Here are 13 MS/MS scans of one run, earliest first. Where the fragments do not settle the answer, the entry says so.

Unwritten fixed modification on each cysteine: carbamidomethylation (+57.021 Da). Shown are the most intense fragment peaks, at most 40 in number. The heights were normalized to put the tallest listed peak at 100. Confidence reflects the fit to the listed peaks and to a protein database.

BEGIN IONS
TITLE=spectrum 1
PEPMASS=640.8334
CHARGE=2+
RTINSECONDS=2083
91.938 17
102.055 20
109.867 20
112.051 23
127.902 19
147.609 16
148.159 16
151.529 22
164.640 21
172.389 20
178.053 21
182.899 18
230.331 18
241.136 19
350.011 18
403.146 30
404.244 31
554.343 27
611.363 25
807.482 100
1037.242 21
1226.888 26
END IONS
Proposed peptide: ASEDAPVGPGPRK (0.90)
Formula: C54H89N17O19 | Backbone bonds with an ion: 4 of 12 | Protein match: Putative dipeptidase SAV1751 (SAV1751, Q7A2R1) | Protein's organism: Staphylococcus aureus
What each peak is: 102.055 -> imm(E), 403.146 -> b_4+, 404.244 -> y_8++, 554.343 -> y_5+, 611.363 -> y_6+, 807.482 -> y_8+

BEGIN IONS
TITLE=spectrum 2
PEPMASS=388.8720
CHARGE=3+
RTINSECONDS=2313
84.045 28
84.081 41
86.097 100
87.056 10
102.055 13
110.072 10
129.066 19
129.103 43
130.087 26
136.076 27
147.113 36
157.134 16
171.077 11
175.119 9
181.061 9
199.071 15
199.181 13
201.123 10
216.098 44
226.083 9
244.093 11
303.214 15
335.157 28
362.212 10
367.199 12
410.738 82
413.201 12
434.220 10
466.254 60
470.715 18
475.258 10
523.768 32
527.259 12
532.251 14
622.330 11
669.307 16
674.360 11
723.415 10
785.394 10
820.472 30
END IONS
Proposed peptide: TNEPTRVGYK (0.99)
Formula: C50H81N15O17 | Backbone bonds with an ion: 5 of 9 | Protein match: Large ribosomal subunit protein uL24 (rplX, P60734) | Protein's organism: Staphylococcus aureus
What each peak is: 84.045 -> imm(E-H2O), 84.081 -> imm(K-NH3), 87.056 -> imm(N), 102.055 -> imm(E), 129.103 -> y_1-H2O+, 130.087 -> y_1-NH3+, 136.076 -> imm(Y), 147.113 -> y_1+, 199.071 -> b_2-NH3+, 216.098 -> b_2+, 226.083 -> int NE-H2O, 244.093 -> int NE, 362.212 -> y_6++, 367.199 -> y_3+, 410.738 -> y_7++, 466.254 -> y_8-H2O++, 475.258 -> y_8++, 523.768 -> y_9-NH3++, 674.360 -> int PTRVGY, 723.415 -> y_6+, 820.472 -> y_7+

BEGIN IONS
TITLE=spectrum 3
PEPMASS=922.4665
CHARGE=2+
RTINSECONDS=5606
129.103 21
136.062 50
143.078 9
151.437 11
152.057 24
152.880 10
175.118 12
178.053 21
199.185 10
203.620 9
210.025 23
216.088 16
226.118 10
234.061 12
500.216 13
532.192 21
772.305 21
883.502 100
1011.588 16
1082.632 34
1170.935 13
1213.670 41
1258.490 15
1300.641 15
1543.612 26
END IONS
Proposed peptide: TDDAEVMAKPAIEGIQR (0.90)
Formula: C77H130N22O28S | Backbone bonds with an ion: 6 of 16
What each peak is: 175.118 -> y_1+, 532.192 -> b_5+, 883.502 -> y_8+, 1011.588 -> y_9+, 1082.632 -> y_10+, 1213.670 -> y_11+

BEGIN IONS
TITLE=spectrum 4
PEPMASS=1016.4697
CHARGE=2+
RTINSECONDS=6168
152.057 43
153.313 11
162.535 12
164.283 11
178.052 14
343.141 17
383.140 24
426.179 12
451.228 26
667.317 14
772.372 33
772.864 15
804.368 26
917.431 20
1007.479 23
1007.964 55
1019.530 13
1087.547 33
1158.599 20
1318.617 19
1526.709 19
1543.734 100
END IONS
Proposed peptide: QGMTAPQCAGIIHTDFER (0.90)
Formula: C85H134N26O28S2 | Backbone bonds with an ion: 8 of 17
What each peak is: 451.228 -> y_3+, 667.317 -> y_5+, 772.372 -> y_13++, 804.368 -> y_6+, 917.431 -> y_7+, 1007.479 -> prec-H2O++, 1007.964 -> prec-NH3++, 1087.547 -> y_9+, 1158.599 -> y_10+, 1318.617 -> y_11+, 1526.709 -> y_13-NH3+, 1543.734 -> y_13+

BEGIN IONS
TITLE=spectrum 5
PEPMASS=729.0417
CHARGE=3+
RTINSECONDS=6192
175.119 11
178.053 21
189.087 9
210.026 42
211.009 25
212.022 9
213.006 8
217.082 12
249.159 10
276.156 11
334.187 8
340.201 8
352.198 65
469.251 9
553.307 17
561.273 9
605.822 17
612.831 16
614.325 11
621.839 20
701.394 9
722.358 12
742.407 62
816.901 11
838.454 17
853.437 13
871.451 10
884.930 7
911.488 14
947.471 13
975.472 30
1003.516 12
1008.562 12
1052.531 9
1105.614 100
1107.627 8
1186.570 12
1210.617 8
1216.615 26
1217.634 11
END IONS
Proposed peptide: TDFPMRGGLPNKEPQIQEK (0.90)
Formula: C95H153N27O30S | Backbone bonds with an ion: 7 of 18
What each peak is: 189.087 -> a_2+, 217.082 -> b_2+, 276.156 -> y_2+, 605.822 -> y_10++, 722.358 -> b_13++, 742.407 -> y_6+, 853.437 -> y_7-H2O+, 871.451 -> y_7+, 911.488 -> y_16++, 947.471 -> a_9+, 975.472 -> b_9+, 1186.570 -> b_11+
Looks chimeric with: TLHPAVHGGILADR [z=2] - 175.119 -> y_1+, 352.198 -> b_3+, 701.394 -> y_7+, 838.454 -> y_8+, 1008.562 -> y_10+, 1105.614 -> y_11+

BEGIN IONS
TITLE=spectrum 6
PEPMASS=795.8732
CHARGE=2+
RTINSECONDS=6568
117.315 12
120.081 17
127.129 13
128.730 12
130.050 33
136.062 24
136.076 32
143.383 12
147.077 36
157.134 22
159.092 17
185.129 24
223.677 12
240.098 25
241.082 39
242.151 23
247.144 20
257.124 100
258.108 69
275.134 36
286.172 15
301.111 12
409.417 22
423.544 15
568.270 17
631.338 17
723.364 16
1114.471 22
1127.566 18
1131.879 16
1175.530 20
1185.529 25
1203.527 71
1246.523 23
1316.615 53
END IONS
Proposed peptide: WMLHGQDYTAIQQ (0.90)
Formula: C71H103N19O21S | Backbone bonds with an ion: 5 of 12
What each peak is: 130.050 -> y_1-NH3+, 136.076 -> imm(Y), 147.077 -> y_1+, 157.134 -> int AI-CO, 159.092 -> imm(W), 185.129 -> int AI, 242.151 -> int IQ, 257.124 -> y_2-H2O+, 258.108 -> y_2-NH3+, 275.134 -> y_2+, 568.270 -> b_4+, 723.364 -> y_6+, 1114.471 -> b_9-H2O+, 1175.530 -> a_10+, 1185.529 -> b_10-H2O+, 1203.527 -> b_10+, 1316.615 -> b_11+

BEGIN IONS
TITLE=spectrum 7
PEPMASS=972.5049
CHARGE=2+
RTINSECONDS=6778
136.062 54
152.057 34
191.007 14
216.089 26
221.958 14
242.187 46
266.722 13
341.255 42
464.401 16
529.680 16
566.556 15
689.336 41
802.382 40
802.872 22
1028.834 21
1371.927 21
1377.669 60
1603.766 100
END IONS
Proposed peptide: LKVPEPVNQNIYEMNR (0.60); or none of these (0.40)
What each peak is: 242.187 -> b_2+, 341.255 -> b_3+, 689.336 -> y_11++, 802.382 -> y_13++, 1377.669 -> y_11+, 1603.766 -> y_13+

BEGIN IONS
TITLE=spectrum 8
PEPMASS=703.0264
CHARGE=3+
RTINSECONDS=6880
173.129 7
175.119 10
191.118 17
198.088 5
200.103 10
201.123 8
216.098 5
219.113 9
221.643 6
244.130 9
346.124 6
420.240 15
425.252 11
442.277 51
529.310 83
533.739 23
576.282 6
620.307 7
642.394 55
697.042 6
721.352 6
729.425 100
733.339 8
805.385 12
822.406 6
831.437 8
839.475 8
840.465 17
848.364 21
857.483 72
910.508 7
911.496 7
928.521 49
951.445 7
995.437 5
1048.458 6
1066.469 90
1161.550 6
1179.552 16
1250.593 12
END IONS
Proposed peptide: AFDKGTTTEDIAQSISPGLR (0.99)
Formula: C90H147N25O33 | Backbone bonds with an ion: 13 of 19 | Protein match: Threonine--tRNA ligase (thrS, P67584) | Protein's organism: Staphylococcus aureus
What each peak is: 173.129 -> int SI-CO, 175.119 -> y_1+, 191.118 -> a_2+, 198.088 -> int QS-H2O, 200.103 -> int AQ, 201.123 -> int SI, 216.098 -> int QS, 219.113 -> b_2+, 221.643 -> y_4++, 244.130 -> int DK, 346.124 -> int TED, 420.240 -> y_8-H2O++, 425.252 -> y_4-NH3+, 442.277 -> y_4+, 529.310 -> y_5+, 533.739 -> b_10++, 620.307 -> b_6+, 642.394 -> y_6+, 721.352 -> b_7+, 729.425 -> y_7+, 733.339 -> b_14++, 822.406 -> b_8+, 839.475 -> y_8-H2O+, 840.465 -> y_8-NH3+, 857.483 -> y_8+, 910.508 -> y_9-H2O+, 911.496 -> y_9-NH3+, 928.521 -> y_9+, 951.445 -> b_9+, 1048.458 -> b_10-H2O+, 1066.469 -> b_10+, 1161.550 -> b_11-H2O+, 1179.552 -> b_11+, 1250.593 -> b_12+

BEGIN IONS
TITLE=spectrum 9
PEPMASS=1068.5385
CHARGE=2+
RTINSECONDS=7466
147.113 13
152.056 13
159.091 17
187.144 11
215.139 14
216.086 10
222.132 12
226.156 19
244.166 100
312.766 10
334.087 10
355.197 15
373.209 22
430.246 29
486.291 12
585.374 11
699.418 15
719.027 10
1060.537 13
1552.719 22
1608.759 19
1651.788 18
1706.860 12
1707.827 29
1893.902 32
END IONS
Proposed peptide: TLSAIVEQNHDDNGIVWPK (0.90)
Formula: C94H146N26O31 | Backbone bonds with an ion: 7 of 18 | Protein match: Proline--tRNA ligase (proS, Q99UK9) | Protein's organism: Staphylococcus aureus
What each peak is: 147.113 -> y_1+, 159.091 -> imm(W), 187.144 -> a_2+, 215.139 -> b_2+, 226.156 -> y_2-H2O+, 244.166 -> y_2+, 355.197 -> b_4-H2O+, 373.209 -> b_4+, 430.246 -> y_3+, 486.291 -> b_5+, 699.418 -> y_6+, 1706.860 -> b_16+

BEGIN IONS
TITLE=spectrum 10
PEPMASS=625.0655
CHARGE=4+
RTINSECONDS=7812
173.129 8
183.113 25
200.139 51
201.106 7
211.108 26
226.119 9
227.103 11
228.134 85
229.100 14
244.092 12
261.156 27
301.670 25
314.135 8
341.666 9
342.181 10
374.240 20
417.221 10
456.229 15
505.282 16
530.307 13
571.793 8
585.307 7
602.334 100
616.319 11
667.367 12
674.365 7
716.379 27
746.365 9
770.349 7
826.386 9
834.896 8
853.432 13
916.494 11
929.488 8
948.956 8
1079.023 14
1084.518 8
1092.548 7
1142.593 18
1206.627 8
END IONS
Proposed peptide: ININEYDIHKDPESLNPMINK (0.99)
Formula: C109H173N29O36S | Backbone bonds with an ion: 10 of 20 | Protein match: AAA family ATPase (dak, Q0H0H0) | Protein's organism: Staphylococcus aureus
What each peak is: 200.139 -> a_2+, 201.106 -> int PM-CO, 211.108 -> b_2-NH3+, 227.103 -> int PE, 228.134 -> b_2+, 229.100 -> int PM, 244.092 -> int NE, 261.156 -> y_2+, 301.670 -> y_5++, 314.135 -> int PES, 342.181 -> int NIN, 374.240 -> y_3+, 456.229 -> int LNPM, 505.282 -> y_4+, 571.793 -> y_10++, 585.307 -> y_5-NH3+, 602.334 -> y_5+, 716.379 -> y_6+, 746.365 -> b_19+++, 826.386 -> b_14-NH3++, 834.896 -> b_14++, 916.494 -> y_8+, 948.956 -> y_16-NH3++, 1079.023 -> y_18++, 1142.593 -> y_10+

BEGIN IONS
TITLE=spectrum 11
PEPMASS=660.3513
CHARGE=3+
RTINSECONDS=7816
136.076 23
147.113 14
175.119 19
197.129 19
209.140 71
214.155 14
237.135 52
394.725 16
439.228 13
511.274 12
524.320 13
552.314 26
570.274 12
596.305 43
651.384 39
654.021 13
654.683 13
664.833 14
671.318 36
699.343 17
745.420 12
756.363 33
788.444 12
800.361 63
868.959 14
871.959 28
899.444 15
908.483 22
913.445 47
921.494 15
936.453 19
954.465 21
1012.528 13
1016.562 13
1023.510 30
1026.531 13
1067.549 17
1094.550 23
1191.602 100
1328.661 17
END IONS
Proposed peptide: HVTTIVHPADYQEVLTR (0.99)
Formula: C88H139N25O27 | Backbone bonds with an ion: 11 of 16
What each peak is: 136.076 -> imm(Y), 175.119 -> y_1+, 209.140 -> a_2+, 237.135 -> b_2+, 394.725 -> b_7++, 439.228 -> b_4+, 524.320 -> a_5+, 552.314 -> b_5+, 596.305 -> y_10++, 651.384 -> b_6+, 664.833 -> y_11++, 745.420 -> y_6+, 788.444 -> b_7+, 871.959 -> y_15++, 908.483 -> y_7+, 921.494 -> y_16++, 1023.510 -> y_8+, 1094.550 -> y_9+, 1191.602 -> y_10+, 1328.661 -> y_11+

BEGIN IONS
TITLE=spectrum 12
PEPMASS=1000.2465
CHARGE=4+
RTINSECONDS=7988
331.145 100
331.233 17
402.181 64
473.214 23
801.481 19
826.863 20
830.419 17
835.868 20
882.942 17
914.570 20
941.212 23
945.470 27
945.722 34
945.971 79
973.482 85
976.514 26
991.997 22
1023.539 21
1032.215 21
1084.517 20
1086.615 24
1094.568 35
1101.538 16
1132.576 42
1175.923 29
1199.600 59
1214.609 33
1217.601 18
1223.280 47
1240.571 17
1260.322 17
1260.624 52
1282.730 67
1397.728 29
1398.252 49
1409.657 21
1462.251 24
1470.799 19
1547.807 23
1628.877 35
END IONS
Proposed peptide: AMQAAMDDAGIEPKDVQYLNAHGTSTPVGDLNEVKAIK (0.90)
Formula: C171H277N47O59S2 | Backbone bonds with an ion: 12 of 37
What each peak is: 331.145 -> b_3+, 331.233 -> y_3+, 402.181 -> b_4+, 473.214 -> b_5+, 801.481 -> y_7+, 914.570 -> y_8+, 1023.539 -> y_20-H2O++, 1086.615 -> y_10+, 1175.923 -> y_33+++, 1199.600 -> y_34+++, 1223.280 -> y_35+++, 1282.730 -> y_12+, 1397.728 -> y_26++, 1462.251 -> y_27++, 1470.799 -> y_14+, 1628.877 -> y_16+

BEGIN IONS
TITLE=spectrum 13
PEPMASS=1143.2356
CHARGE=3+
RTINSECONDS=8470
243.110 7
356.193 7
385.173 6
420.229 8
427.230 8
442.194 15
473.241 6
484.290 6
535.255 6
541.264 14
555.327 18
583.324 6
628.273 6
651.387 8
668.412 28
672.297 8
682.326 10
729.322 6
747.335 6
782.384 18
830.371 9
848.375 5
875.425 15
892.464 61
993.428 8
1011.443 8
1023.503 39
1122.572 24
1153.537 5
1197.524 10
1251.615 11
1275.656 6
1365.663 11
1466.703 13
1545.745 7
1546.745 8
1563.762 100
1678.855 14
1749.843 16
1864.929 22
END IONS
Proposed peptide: IKNQLAPGTEGGFTTYWPTNEVMPIFDAAMK (0.90)
Formula: C156H235N37O46S2 | Backbone bonds with an ion: 13 of 30 | Protein match: Aconitate hydratase A (acnA, P63433) | Protein's organism: Staphylococcus aureus
What each peak is: 243.110 -> int NQ, 356.193 -> int NQL, 385.173 -> int PGTE, 420.229 -> y_4+, 427.230 -> int NQLA, 442.194 -> int PTNE, 473.241 -> int PIFD, 484.290 -> b_4+, 535.255 -> y_5+, 541.264 -> int PTNEV, 651.387 -> b_6-NH3+, 668.412 -> b_6+, 682.326 -> y_6+, 782.384 -> y_14++, 875.425 -> y_15++, 892.464 -> y_8+, 1023.503 -> y_9+, 1122.572 -> y_10+, 1251.615 -> y_11+, 1365.663 -> y_12+, 1466.703 -> y_13+, 1545.745 -> y_14-H2O+, 1546.745 -> y_14-NH3+, 1563.762 -> y_14+, 1678.855 -> b_16+, 1749.843 -> y_15+, 1864.929 -> b_17+

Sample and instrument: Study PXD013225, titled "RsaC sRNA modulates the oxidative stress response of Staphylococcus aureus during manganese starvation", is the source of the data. Origin (species): Staphylococcus aureus. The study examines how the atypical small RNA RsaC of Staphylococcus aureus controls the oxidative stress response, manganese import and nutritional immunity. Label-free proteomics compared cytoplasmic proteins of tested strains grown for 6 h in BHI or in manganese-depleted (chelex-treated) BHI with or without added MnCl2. For digestion, trypsin was used.